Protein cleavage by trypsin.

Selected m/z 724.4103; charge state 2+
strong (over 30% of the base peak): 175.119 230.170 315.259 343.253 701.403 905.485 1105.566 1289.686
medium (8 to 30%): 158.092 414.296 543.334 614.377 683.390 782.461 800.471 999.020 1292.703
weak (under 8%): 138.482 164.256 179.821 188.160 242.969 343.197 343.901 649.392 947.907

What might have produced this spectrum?
[TMT6plex]-LAEASVMTQLR
Est. probability: 99%

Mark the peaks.
y1-17: 158.092
y1: 175.119
tag ion: 230.170
a1: 315.259
internal TQL: 343.197
b1: 343.253
b3: 543.334
b4: 614.377
b5-18: 683.390
b5: 701.403
b6-18: 782.461
b6: 800.471
y8: 905.485
y10: 1105.566